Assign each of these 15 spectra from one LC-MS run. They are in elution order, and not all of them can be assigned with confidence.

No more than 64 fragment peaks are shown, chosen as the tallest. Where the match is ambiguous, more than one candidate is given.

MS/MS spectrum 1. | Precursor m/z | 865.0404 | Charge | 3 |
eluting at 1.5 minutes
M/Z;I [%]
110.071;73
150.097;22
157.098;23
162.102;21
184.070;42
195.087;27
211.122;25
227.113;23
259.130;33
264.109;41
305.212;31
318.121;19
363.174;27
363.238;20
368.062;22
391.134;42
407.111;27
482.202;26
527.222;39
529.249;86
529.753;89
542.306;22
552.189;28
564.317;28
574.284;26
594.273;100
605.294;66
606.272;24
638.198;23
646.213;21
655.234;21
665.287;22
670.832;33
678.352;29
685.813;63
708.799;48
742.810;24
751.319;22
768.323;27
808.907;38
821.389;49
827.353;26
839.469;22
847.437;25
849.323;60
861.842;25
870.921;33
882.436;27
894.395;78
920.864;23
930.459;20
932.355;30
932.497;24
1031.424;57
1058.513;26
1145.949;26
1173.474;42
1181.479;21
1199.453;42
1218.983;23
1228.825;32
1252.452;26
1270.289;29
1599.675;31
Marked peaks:
b8(2+): 594.273
b7(2+): 529.753
y8: 894.395
immonium H: 110.071
intact tag: 305.212
b3: 678.352
b2: 564.317
y13(2+): 768.323
b7: 1058.513
y16-H2O(2+): 920.864
y5: 665.287
y2-NH3: 318.121
Suggested sequence: [+304.2071]-VC[+57.0215]NGHADEC[+57.0215]NTHTGAC[+57.0215]LGC[+57.0215]R, probability 65%

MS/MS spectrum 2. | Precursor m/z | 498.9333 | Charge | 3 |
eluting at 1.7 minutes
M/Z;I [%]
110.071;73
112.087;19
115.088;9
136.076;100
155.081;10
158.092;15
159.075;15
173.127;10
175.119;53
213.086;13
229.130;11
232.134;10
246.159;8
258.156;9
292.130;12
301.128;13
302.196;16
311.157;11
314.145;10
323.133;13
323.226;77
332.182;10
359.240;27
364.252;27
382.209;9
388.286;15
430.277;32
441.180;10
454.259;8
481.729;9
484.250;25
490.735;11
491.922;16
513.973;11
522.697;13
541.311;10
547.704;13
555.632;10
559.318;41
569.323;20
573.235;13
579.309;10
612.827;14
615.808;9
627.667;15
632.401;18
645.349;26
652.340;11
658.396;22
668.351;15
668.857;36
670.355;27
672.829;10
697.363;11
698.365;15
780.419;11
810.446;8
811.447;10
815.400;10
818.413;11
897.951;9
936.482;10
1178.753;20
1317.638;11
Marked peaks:
immonium Y: 136.076
y1: 175.119
y5: 559.318
y4: 430.277
y6-NH3: 670.355
y3: 359.240
b4: 645.349
immonium R-NH3: 112.087
y1-NH3: 158.092
y2-NH3: 229.130
b6: 936.482
y5-H2O: 541.311
y2: 246.159
Suggested sequence: [+304.2071]-EAAS[-18.0106]YQEALAR, probability 55%; or [+304.2071]-E[-18.0106]AASYQEALAR, probability 20%
The peaks do not settle the modification site.

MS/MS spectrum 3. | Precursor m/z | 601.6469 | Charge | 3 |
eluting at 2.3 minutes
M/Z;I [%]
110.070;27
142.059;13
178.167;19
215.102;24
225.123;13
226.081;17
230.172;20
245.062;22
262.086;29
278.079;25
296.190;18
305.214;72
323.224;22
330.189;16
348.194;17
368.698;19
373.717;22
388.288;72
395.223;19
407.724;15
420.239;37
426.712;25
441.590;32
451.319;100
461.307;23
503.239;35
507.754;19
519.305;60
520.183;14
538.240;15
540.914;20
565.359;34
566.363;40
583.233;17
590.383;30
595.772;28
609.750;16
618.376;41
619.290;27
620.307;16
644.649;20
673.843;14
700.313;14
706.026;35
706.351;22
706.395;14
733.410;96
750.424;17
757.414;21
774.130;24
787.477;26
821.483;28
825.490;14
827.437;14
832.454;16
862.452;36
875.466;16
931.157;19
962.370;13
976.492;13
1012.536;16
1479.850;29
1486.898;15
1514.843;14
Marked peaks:
y1: 451.319
b4: 733.410
intact tag: 305.214
b2: 519.305
b3: 618.376
y2 isotope: 566.363
b1: 420.239
b5: 862.452
y2: 565.359
a3: 590.383
y3-NH3(2+): 348.194
b6: 976.492
Suggested sequence: [+304.2071]-DVVDENNM[+15.9949]NK[+304.2071] with an M+1 precursor, probability 99%
Chemical formula: C62[13C]14H126N16[15N]4O27S
Calculated mass: 1800.9173 Da
Cleavages seen: 8 of 9
Residues whose order the peaks leave open: N7-M8

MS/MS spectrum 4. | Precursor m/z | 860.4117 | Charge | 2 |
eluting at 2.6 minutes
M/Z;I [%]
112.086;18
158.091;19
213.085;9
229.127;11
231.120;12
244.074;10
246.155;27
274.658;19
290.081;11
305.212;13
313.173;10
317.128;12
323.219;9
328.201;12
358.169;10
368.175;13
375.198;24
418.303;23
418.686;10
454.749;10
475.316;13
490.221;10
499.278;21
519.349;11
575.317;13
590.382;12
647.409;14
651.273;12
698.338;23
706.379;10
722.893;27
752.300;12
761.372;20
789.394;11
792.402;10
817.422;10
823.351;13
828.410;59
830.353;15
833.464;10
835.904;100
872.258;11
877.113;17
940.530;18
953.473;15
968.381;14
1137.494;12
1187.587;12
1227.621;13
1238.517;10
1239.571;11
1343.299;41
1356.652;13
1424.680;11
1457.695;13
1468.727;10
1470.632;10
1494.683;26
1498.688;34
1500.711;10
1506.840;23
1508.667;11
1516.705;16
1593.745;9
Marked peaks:
parent-CH4SO(2+): 828.410
y2: 246.155
y3: 375.198
b1: 418.303
y1-NH3: 158.091
immonium R-NH3: 112.086
intact tag: 305.212
y7-CH4SO: 823.351
b3: 590.382
b2: 519.349
y2-NH3: 229.127
y3-NH3: 358.169
y4: 490.221
b5: 833.464
Suggested sequence: [+304.2071]-LTAQDM[+15.9949]SYDEAR, probability 90%
Chemical formula: C65[13C]7H115N17[15N]2O27S
Calculated mass: 1718.8106 Da
Cleavages seen: 7 of 11
Residues whose order the peaks leave open: Q4-D5, M6-Y8, A11-R12

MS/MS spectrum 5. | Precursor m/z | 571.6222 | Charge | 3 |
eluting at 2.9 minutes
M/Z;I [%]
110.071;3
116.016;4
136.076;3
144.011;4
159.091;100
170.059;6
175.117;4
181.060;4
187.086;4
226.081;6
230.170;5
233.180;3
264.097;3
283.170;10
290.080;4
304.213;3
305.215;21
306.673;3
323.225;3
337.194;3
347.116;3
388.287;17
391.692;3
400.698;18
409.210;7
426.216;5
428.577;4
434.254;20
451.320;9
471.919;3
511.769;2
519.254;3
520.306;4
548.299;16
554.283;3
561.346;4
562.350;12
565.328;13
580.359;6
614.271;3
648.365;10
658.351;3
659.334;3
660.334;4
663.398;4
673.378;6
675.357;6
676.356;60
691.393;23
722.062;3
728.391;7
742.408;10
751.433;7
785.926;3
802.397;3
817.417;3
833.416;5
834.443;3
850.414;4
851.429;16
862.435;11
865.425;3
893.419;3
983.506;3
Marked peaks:
immonium W: 159.091
b3: 676.356
y3: 691.393
intact tag: 305.215
b1: 434.254
b2: 548.299
y4: 851.429
y2-H2O: 562.350
b4: 862.435
a3: 648.365
y1: 451.320
y2: 580.359
y3-H2O: 673.378
y4-H2O: 833.416
y4(2+): 426.216
a2: 520.306
y3-H2O(2+): 337.194
int WC[+57.0215]: 347.116
b3-NH3: 659.334
a4: 834.443
y5(2+): 519.254
b3-H2O: 658.351
Suggested sequence: [+304.2071]-ENQWC[+57.0215]E[-18.0106]EK[+304.2071], probability 70%; or [+304.2071]-ENQWC[+57.0215]EE[-18.0106]K[+304.2071], probability 15%
The peaks do not settle the modification site.

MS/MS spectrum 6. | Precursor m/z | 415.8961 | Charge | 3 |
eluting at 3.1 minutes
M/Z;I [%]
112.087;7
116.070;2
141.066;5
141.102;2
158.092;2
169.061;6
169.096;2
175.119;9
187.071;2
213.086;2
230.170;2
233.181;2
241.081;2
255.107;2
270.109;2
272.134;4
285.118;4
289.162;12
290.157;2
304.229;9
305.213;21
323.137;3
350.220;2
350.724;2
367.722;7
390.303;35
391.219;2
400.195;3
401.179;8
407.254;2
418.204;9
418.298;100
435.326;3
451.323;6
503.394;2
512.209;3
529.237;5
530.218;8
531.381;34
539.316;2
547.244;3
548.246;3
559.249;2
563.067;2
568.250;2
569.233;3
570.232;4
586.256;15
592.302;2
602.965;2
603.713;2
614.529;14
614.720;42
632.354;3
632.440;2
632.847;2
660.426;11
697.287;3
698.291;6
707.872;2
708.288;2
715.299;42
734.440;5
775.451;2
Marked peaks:
b1: 418.298
y6: 715.299
a1: 390.303
b2: 531.381
intact tag: 305.213
y5: 586.256
y2: 289.162
b3: 660.426
y1: 175.119
y3: 418.204
y3-NH3: 401.179
immonium R-NH3: 112.087
int GE[-18.0106]: 169.061
int GE[-18.0106]-CO: 141.066
y4: 529.237
y5-NH3(2+): 285.118
y2-NH3: 272.134
y3-H2O: 400.195
y5-NH3: 569.233
y4-NH3: 512.209
y6-H2O: 697.287
int E[-18.0106]E: 241.081
y1-NH3: 158.092
int E[-18.0106]E-CO: 213.086
int EG: 187.071
y5-H2O: 568.250
Suggested sequence: [+304.2071]-LLEGE[-18.0106]ENR, probability 75%

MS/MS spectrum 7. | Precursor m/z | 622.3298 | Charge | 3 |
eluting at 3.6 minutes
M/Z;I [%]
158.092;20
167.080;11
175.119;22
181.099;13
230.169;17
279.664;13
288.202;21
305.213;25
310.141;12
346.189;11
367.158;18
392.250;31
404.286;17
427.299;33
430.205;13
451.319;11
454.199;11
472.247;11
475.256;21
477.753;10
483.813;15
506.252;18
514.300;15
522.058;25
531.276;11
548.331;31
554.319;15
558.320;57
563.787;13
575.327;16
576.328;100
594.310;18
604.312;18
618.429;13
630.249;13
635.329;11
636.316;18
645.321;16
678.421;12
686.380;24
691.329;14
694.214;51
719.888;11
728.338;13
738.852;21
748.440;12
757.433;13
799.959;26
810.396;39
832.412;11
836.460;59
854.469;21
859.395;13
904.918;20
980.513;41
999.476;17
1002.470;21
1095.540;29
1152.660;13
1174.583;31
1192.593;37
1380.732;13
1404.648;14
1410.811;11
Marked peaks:
b3: 576.328
y8-H2O: 836.460
b3-H2O: 558.320
y10: 980.513
y12: 1192.593
a3: 548.331
y12-H2O: 1174.583
b1: 392.250
y11: 1095.540
intact tag: 305.213
y6: 686.380
y1: 175.119
y2: 288.202
y8: 854.469
y1-NH3: 158.092
y13-H2O(2+): 636.316
int PPDG: 367.158
y13(2+): 645.321
y4: 514.300
int PPD: 310.141
int S[-18.0106]P: 167.080
Suggested sequence: [+304.2071]-SPSPPDGS[-18.0106]PAATPEIR, probability 75%; or [+304.2071]-SPSPPDGSPAAT[-18.0106]PEIR, probability 5%
The peaks do not settle the modification site.

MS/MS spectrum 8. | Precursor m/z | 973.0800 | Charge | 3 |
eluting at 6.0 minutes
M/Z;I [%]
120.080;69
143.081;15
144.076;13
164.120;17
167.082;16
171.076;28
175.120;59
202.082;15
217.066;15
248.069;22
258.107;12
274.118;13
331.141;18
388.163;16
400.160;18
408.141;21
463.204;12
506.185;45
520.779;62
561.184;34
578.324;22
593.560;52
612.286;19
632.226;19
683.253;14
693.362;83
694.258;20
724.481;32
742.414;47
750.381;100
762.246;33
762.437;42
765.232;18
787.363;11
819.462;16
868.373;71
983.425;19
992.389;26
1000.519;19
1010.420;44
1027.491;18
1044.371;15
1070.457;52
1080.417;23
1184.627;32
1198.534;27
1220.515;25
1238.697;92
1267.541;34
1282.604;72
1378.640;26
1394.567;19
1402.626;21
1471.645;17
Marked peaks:
b4: 750.381
b3: 693.362
y7: 868.373
immonium F: 120.080
y1: 175.120
y11: 1267.541
b8: 1198.534
b2: 578.324
b10: 1402.626
int PC[+57.0215]SHPD: 694.258
b11-H2O: 1471.645
Suggested sequence: [+304.2071]-C[+57.0215]LDGFEGDGFSC[+57.0215]TPSNPC[+57.0215]SHPDR with an M+1 precursor, probability 80%

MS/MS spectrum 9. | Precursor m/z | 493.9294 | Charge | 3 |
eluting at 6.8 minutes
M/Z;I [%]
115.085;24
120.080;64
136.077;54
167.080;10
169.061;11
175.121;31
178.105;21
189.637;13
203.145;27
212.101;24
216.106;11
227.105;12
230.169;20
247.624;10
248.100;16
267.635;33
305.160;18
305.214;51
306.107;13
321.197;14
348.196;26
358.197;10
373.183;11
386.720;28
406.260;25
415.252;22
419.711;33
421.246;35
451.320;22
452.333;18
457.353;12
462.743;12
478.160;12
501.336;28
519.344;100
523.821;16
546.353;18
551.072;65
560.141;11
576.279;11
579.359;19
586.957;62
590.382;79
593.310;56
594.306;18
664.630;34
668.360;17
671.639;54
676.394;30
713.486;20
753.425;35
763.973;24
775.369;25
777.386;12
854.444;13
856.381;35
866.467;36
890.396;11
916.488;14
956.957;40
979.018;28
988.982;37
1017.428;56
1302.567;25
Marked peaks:
b2: 519.344
b3: 590.382
immonium F: 120.080
intact tag: 305.214
y1: 175.121
b2-H2O: 501.336
b1: 406.260
y7: 775.369
y2-NH3: 305.160
y5-NH3: 576.279
y8: 890.396
Suggested sequence: [+304.2071]-TLADAE[-18.0106]GDVFR, probability 75%; or [+304.2071]-TLAD[-18.0106]AEGDVFR, probability 10%
The peaks do not settle the modification site.

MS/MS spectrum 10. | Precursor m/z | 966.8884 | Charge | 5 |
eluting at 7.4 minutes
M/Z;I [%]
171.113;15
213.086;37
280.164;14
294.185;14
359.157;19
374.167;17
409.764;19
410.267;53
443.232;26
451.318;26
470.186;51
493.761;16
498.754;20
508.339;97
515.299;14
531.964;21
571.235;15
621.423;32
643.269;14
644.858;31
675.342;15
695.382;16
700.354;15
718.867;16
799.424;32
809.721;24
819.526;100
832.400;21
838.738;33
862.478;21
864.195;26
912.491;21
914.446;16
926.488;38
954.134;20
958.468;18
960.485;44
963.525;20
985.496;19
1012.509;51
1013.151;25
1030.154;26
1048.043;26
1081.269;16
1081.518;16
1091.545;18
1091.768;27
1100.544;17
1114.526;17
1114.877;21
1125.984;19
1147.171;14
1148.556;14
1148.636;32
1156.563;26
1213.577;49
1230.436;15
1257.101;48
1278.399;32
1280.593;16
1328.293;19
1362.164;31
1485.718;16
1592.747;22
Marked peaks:
y5: 819.526
y2: 508.339
y5(2+): 410.267
int PDEQ: 470.186
b12(2+): 1012.509
b16(2+): 1213.577
b17(2+): 1257.101
b10(2+): 926.488
int PD: 213.086
b4: 799.424
y3: 621.423
y9(2+): 644.858
b19(2+): 1362.164
b13(2+): 1048.043
y1: 451.318
b8(3+): 531.964
b6-H2O(2+): 498.754
b14(2+): 1091.545
b26(3+): 1114.526
int ASSQ: 374.167
y10(2+): 695.382
b3: 700.354
int AV: 171.113
b12(3+): 675.342
Suggested sequence: [+304.2071]-HEEVSQFK[+304.2071]EEGDASEDSPLSSASSQAVTPDEQPTLGK[+304.2071] with an M+1 precursor, probability 90%
Chemical formula: C187[13C]21H329N47[15N]6O77
Calculated mass: 4828.3984 Da
Cleavages seen: 17 of 36
Residues whose order the peaks leave open: H1-E3, S5-K8, G11-D12, E15-D16, P18-L19, S20-A26, P29-Q32, P33-T34

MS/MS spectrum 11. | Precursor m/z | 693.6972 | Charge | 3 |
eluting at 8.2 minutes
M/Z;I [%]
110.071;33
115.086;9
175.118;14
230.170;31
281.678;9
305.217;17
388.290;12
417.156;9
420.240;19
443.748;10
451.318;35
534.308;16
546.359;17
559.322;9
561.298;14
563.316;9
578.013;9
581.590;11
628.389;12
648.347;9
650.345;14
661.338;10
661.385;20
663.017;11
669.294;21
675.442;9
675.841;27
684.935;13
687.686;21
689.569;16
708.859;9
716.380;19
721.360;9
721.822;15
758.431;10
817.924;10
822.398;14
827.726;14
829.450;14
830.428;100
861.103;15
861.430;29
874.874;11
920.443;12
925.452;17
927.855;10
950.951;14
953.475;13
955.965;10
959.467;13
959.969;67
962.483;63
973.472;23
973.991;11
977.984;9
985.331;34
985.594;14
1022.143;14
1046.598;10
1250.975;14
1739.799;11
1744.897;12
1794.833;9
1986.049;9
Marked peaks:
y17(2+): 830.428
y9-H2O: 962.483
parent-H2O(3+): 687.686
b4: 661.385
b1: 420.240
y8: 829.450
y1: 175.118
y13(2+): 661.338
b5: 758.431
Suggested sequence: [+304.2071]-DLGAPQAAAEAELAAAQR and a sodium ion in place of a proton (+21.982 Da), position not fixed by the fragments, probability 35%

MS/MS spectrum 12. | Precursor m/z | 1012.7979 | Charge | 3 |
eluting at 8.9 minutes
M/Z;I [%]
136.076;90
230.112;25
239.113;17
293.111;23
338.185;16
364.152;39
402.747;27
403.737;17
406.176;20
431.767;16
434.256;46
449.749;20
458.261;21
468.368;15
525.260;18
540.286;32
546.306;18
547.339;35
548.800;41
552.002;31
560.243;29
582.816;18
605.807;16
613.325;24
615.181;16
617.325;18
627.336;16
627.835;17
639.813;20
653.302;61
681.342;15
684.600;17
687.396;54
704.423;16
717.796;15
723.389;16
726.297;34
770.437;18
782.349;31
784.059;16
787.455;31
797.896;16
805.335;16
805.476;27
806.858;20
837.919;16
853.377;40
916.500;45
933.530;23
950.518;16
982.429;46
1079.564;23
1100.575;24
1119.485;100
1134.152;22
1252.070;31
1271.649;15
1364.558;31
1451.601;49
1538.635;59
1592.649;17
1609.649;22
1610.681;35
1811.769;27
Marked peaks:
y8: 1119.485
immonium Y: 136.076
y4: 653.302
y12: 1538.635
b3-NH3: 687.396
y11: 1451.601
y7: 982.429
b1: 434.256
b5-NH3: 916.500
b6(2+): 548.800
y6: 853.377
int YEA: 364.152
b2: 547.339
y11(2+): 726.297
b6-NH3(2+): 540.286
y10: 1364.558
y5: 782.349
b4-H2O: 787.455
y8(2+): 560.243
y15: 1811.769
b4: 805.476
int TQ: 230.112
b7(2+): 613.325
b6-NH3: 1079.564
int YE: 293.111
b5: 933.530
y13: 1609.649
b5-H2O(2+): 458.261
y13-NH3: 1592.649
b3: 704.423
y2: 338.185
y13(2+): 805.335
y11-NH3(2+): 717.796
Suggested sequence: [+304.2071]-EIR[+0.9840]TQYEAMASSNMHEAEEWYR, probability 90%
Chemical formula: C124[13C]7H195N33[15N]2O44S2
Calculated mass: 3035.3714 Da
Cleavages seen: 17 of 21
Residues whose order the peaks leave open: A8-M9, N13-M14, E19-W20, Y21-R22

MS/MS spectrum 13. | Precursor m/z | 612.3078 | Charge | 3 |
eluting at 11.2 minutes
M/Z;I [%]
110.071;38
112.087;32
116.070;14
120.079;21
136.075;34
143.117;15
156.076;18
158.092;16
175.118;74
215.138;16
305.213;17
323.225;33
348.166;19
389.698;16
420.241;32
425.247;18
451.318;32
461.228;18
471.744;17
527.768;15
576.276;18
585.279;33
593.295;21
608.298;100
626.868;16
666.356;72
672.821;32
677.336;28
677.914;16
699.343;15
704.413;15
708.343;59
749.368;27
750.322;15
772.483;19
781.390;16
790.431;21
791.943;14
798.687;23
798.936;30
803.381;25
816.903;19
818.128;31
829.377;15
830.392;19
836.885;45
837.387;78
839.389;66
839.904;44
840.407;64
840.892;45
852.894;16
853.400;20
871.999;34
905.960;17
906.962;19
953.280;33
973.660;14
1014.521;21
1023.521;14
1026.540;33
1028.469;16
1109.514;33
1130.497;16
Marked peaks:
y10(2+): 608.298
y1: 175.118
y5: 666.356
y12(2+): 708.343
immonium Y: 136.075
immonium R-NH3: 112.087
y11(2+): 672.821
b1: 420.241
b4: 677.336
b5: 790.431
intact tag: 305.213
y8-NH3: 1028.469
y1-NH3: 158.092
y12-H2O(2+): 699.343
Suggested sequence: [+304.2071]-DAEGILEDLQSYR, carrying a sodium ion in place of a proton (+21.982 Da) at an undetermined site, probability 90%

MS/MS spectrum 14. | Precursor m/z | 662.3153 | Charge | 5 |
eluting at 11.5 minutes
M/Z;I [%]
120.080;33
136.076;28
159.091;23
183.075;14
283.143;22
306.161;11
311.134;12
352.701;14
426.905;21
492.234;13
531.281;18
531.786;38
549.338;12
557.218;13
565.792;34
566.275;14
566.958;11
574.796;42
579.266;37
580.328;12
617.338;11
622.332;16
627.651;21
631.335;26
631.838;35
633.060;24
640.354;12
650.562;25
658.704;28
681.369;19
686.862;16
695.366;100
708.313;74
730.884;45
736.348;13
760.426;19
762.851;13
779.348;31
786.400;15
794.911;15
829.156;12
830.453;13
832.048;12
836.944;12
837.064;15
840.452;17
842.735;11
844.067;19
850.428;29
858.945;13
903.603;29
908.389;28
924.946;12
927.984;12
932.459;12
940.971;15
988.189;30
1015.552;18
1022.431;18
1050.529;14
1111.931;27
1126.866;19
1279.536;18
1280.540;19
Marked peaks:
b9(2+): 695.366
y5: 708.313
b10(2+): 730.884
b7(2+): 574.796
b6(2+) isotope: 531.786
y4: 579.266
b8(2+) isotope: 631.838
b7-H2O(2+): 565.792
immonium F: 120.080
y6: 779.348
b12-NH3(2+): 850.428
y7: 908.389
immonium Y: 136.076
b8(2+): 631.335
immonium W: 159.091
y11 isotope: 1280.540
b6(2+): 531.281
y8: 1022.431
y11: 1279.536
b8-H2O(2+): 622.332
b9-NH3(2+): 686.862
b11-NH3(2+): 786.400
b11(2+): 794.911
b7-NH3(2+): 566.275
b3(2+): 352.701
y3: 492.234
b12(2+): 858.945
y2: 306.161
Suggested sequence: [+304.2071]-RQDLEDSLQAQQYFADANEAESWMR with an M+2 precursor, probability 99%
Chemical formula: C135[13C]7H214N38[15N]2O49S
Calculated mass: 3304.5380 Da
Cleavages seen: 16 of 24
Residues whose order the peaks leave open: R1-D3, L4-D6, Y13-F14, A15-A17, M24-R25

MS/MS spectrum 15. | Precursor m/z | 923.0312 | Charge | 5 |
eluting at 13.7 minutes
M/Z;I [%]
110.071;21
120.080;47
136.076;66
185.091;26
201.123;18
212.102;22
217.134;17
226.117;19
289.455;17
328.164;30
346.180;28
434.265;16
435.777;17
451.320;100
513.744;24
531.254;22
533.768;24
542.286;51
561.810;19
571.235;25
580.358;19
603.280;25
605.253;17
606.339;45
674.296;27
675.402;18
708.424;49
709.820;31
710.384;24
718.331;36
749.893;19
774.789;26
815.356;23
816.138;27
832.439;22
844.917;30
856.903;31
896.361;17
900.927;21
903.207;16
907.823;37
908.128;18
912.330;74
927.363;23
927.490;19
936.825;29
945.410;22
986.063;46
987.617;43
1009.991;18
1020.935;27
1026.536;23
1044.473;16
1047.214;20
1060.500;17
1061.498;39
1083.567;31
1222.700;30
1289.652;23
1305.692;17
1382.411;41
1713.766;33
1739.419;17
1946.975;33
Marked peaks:
y1: 451.320
immonium Y: 136.076
y6(2+): 542.286
y3: 708.424
immonium F: 120.080
b3: 606.339
b7: 1061.498
b12: 1713.766
y6: 1083.567
int PFTAAD: 603.280
y6-NH3(2+): 533.768
b5: 832.439
y2: 580.358
b7-NH3: 1044.473
b1: 434.265
Suggested sequence: [+304.2071]-EATPENDPNYFMNEPTFYTSDGVPFTAADPDYQEK[+304.2071] with an M+2 precursor, probability 90%
Chemical formula: C194[13C]14H296N42[15N]4O70S
Calculated mass: 4608.1088 Da
Cleavages seen: 9 of 34
Residues whose order the peaks leave open: A2-T3, P4-E5, N6-D7, P8-M12, N13-D29, P30-Y32

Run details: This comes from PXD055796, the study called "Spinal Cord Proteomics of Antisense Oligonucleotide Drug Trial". The sample was taken from Homo sapiens. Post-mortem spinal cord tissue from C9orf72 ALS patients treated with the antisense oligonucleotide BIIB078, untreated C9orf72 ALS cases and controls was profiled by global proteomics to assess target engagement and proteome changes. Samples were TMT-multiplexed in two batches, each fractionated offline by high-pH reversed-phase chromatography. Experimental condition: run type: fraction series; material: spinal cord tissue; extract: high-pH reversed-phase peptide fraction; fraction: 49. Digestion was done with trypsin. Tandem mass spectra were obtained on Orbitrap Astral by means of HCD fragmentation.